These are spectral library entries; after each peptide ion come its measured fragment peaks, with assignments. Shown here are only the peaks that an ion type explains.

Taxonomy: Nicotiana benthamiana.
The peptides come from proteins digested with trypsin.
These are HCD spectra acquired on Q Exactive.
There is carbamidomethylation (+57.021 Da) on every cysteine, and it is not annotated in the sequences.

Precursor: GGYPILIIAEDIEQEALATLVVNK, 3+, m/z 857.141
| 185.129 | 33 | "internal-IA",
| 261.155 | 68 | "y2",
| 278.112 | 54 | "b3",
| 324.227 | 53 | "internal-PIL",
| 360.225 | 78 | "y3",
| 459.295 | 70 | "y4",
| 572.381 | 40 | "y5",
| 601.341 | 47 | "b6",
| 673.432 | 51 | "y6",
| 686.426 | 45 | "a7",
| 714.418 | 100 | "b7",
| 744.455 | 76 | "y7",
| 827.496 | 35 | "b8",
| 928.587 | 66 | "y9",
| 1057.635 | 62 | "y10",
| 1185.676 | 51 | "y11",
| 1314.707 | 48 | "y12"
Conf.: 99%

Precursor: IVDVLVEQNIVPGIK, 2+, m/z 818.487
| 155.081 | 4 | "internal-PG",
| 185.165 | 18 | "a2",
| 187.107 | 5 | "internal-VD-CO",
| 197.127 | 5 | "internal-VP",
| 213.159 | 17 | "b2",
| 215.102 | 7 | "internal-VD",
| 228.134 | 5 | "internal-NI",
| 260.196 | 4 | "y2",
| 268.165 | 7 | "internal-PGI",
| 314.171 | 7 | "internal-VDV",
| 317.218 | 4 | "y3",
| 328.186 | 52 | "b3",
| 396.261 | 4 | "y4-H2O",
| 399.259 | 14 | "a4",
| 414.270 | 100 | "y4",
| 427.255 | 33 | "b4",
| 441.273 | 9 | "internal-VLVE",
| 512.344 | 5 | "a5",
| 513.338 | 14 | "y5",
| 540.342 | 13 | "b5",
| 639.407 | 7 | "b6",
| 740.466 | 7 | "y7",
| 868.517 | 13 | "y8",
| 980.543 | 4 | "y9-NH3",
| 997.566 | 30 | "y9",
| 1010.552 | 5 | "b9",
| 1096.633 | 30 | "y10",
| 1123.629 | 6 | "b10",
| 1209.721 | 22 | "y11",
| 1423.823 | 10 | "y13"
Conf.: 99%